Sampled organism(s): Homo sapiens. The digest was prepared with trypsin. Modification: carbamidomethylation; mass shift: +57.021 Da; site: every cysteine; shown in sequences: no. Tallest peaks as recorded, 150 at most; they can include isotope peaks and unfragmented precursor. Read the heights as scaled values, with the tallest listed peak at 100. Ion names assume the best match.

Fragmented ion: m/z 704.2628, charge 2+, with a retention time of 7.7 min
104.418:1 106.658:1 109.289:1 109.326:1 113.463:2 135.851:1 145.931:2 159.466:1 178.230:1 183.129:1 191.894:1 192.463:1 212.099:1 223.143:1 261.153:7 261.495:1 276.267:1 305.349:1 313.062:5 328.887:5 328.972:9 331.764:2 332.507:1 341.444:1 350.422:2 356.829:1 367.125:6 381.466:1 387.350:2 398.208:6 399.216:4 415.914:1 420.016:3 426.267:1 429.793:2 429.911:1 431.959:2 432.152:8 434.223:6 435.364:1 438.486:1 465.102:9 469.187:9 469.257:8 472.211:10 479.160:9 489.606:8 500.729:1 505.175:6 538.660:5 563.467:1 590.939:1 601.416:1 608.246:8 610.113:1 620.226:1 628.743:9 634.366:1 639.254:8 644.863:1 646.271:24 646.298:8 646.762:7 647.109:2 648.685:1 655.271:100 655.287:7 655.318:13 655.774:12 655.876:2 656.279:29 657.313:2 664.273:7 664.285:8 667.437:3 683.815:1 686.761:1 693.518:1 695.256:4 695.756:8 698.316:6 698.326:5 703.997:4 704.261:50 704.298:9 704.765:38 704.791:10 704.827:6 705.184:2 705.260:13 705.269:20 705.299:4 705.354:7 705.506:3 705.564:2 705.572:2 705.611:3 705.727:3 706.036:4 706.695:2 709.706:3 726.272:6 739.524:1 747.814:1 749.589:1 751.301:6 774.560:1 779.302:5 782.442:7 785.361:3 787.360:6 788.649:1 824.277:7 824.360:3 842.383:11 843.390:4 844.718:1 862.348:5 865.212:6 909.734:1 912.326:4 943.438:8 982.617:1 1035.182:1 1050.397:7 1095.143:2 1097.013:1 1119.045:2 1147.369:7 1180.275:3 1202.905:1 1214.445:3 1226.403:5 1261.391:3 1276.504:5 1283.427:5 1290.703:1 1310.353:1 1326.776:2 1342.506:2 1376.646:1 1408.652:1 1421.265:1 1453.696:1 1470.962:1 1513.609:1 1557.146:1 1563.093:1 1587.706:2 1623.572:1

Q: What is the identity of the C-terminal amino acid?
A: K, lysine.

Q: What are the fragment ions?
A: y2 at 261.153, b4-H3PO4 at 367.125, y3 at 398.208, b4 at 465.102, y4 at 469.257, y9^2 at 472.211, precursor-H3PO4^2 at 655.271, precursor-H3PO4^2 13C at 655.774, precursor-H2O^2 at 695.256, precursor-NH3^2 at 695.756, y6 at 698.326, precursor^2 at 704.261, precursor^2 13C at 704.765, b8-H3PO4 at 726.272, y7 at 785.361, y8-H2O at 824.360, y8 at 842.383, y8 13C at 843.390, b10-H3PO4 at 912.326, y9 at 943.438, b11 at 1147.369, b12 at 1261.391

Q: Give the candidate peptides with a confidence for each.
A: (pyro)-QAS(ph)DTGSNDAHNK
Confidence: firm

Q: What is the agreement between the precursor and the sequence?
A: Calc. m/z 704.2623, error +0.8 ppm.

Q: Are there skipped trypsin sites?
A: No.

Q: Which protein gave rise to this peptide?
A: Calpastatin (CAST, P20810), residues 69 to 81.

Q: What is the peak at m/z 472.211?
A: That peak, m/z 472.211, is y9^2: the last 9 residues (TGSNDAHNK), charge 2+.